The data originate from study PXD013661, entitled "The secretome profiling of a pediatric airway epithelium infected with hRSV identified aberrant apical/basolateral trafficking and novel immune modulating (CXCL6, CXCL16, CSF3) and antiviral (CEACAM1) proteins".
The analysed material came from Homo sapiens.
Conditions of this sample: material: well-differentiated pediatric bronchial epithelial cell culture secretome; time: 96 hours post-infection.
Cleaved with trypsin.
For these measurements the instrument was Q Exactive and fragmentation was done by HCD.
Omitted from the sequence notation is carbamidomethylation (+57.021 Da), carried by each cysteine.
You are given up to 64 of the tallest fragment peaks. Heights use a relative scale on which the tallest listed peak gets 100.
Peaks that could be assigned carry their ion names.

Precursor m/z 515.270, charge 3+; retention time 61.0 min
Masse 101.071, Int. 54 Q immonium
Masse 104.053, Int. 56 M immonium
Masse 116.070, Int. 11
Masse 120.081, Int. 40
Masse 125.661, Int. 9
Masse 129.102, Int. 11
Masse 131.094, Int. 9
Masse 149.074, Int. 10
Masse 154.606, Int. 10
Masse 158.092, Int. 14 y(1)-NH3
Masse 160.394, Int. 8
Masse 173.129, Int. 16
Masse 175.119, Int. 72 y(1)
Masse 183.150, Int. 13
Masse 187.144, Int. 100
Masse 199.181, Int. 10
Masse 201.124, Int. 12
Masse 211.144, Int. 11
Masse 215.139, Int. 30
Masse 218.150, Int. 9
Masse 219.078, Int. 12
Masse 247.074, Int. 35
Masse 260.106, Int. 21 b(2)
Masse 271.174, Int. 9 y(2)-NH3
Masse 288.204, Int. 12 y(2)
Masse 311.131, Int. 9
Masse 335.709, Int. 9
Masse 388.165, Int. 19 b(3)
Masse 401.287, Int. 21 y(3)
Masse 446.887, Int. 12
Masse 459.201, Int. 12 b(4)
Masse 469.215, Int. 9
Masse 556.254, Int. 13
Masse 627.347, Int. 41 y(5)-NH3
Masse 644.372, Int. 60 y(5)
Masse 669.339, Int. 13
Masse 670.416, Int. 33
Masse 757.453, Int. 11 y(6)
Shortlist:
1. MQQAEQALQDILR, high
PTMs: none; Calculated monoisotopic mass: 1542.7824 Da; Share of listed intensity explained: 47%; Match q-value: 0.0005; From protein: Laminin subunit gamma-2 (LAMC2, Q13753); Location: 653-665